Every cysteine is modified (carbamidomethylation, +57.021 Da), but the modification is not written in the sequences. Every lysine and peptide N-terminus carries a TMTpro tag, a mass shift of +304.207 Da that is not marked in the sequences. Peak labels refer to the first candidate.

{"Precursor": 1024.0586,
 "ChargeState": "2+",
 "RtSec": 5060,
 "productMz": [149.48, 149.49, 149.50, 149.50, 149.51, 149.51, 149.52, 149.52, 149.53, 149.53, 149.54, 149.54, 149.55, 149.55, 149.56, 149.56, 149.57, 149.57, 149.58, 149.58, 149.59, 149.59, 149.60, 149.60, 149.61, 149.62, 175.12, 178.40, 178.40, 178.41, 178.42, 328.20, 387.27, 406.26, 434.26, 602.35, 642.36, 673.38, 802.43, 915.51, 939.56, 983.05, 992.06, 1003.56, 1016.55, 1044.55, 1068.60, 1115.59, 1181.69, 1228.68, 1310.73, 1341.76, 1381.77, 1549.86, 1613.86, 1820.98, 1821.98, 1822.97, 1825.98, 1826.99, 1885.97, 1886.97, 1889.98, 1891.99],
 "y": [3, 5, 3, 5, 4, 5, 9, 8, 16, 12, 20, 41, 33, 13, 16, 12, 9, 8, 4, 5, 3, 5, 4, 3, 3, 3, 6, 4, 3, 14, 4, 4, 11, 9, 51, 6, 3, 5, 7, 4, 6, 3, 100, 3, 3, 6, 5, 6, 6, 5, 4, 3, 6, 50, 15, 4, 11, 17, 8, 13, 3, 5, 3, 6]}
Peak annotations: [(175.12, "y1 +R"), (387.27, "y3 +LV"), (1003.56, "y9"), (1613.86, "y15"), (434.26, "b1 +E"), (602.35, "b3 +PA"), (673.38, "b4 +A"), (802.43, "b5 +E"), (915.51, "b6 +I"), (1044.55, "b7 +E"), (1115.59, "b8 +A"), (1228.68, "b9 +L"), (1341.76, "b10 +L"), (642.36, "y6-CH4SO"), (939.56, "y9-CH4SO"), (1068.60, "y10-CH4SO"), (1181.69, "y11-CH4SO"), (1310.73, "y12-CH4SO"), (1381.77, "y13-CH4SO"), (1549.86, "y15-CH4SO"), (406.26, "a1"), (992.06, "parent-CH4SO++")]
Suggested sequence: EPAAEIEALLGM(ox)DLVR 0.99
PTMs: oxidation on M12; Explained intensity: 47%; Backbone bonds with an ion: 11 of 15; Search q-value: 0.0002; Protein match: Secernin-1 (SCRN1, Q12765); Position in protein: 99-114

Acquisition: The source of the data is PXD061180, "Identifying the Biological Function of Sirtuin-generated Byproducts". Species sampled: Homo sapiens. Sample details: strain: HCT116; material: cell lysate; extract: soluble fraction after 48-58 °C heat gradient; multiplexed treatments: water control, O-acetyl-ADP-ribose, ADP-ribose, nicotinamide, NAD, AMP (1 mM each). Protease: trypsin. Measured on Orbitrap Fusion Lumos (HCD).